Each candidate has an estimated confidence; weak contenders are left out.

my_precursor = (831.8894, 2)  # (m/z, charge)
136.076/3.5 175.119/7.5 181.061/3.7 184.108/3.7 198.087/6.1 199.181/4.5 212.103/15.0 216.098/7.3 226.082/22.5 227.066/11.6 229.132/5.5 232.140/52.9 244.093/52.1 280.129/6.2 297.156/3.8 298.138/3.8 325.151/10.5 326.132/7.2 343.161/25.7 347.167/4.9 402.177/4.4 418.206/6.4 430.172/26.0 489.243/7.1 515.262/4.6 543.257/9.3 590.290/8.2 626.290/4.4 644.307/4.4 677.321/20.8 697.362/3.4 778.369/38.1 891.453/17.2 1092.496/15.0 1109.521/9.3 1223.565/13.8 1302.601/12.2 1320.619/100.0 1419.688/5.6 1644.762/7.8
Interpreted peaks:
m/z 175.119: y1
m/z 232.140: y2
m/z 347.167: y3
m/z 418.206: y4
m/z 489.243: y5
m/z 590.290: y6
m/z 677.321: y7
m/z 778.369: y8
m/z 891.453: y9
m/z 1109.521: y10
m/z 1223.565: y11
m/z 1320.619: y12
m/z 1419.688: y13
m/z 244.093: b2
m/z 343.161: b3
m/z 1092.496: y10-NH3
m/z 1302.601: y12-H2O
m/z 226.082: b2-H2O
m/z 227.066: b2-NH3
m/z 325.151: b3-H2O
m/z 326.132: b3-NH3
m/z 216.098: a2
m/z 184.108: int(PN-CO)
m/z 212.103: int(PN)
m/z 430.172: int(PNW[Dioxidation])
m/z 543.257: int(PNW[Dioxidation]L)
m/z 644.307: int(PNW[Dioxidation]LT)
Call: QDVPNW[Dioxidation]LTSTAADGR [0.90]
Modifications: dioxidation on W6 | Chemical formula: C69H107N21O27 | Calculated mass: 1661.7645 Da | Intensity explained: 89% | Cleavages seen: 13 of 14 | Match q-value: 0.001 | Neutral mass: 1661.764 Da | Residues whose order the peaks leave open: Q1-D2

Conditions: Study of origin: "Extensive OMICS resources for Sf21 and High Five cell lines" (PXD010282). Organisms in this study: Spodoptera frugiperda and Trichoplusia ni. Recorded for this sample: strain: Sf21; material: cells; extract: tryptic peptides, high pH reversed-phase prefractionated; method: MaxQuant Andromeda peak list, HCD FTMS. The protease here was trypsin. Fragment m/z values are singly charged equivalents where a charge could be assigned, and as recorded otherwise.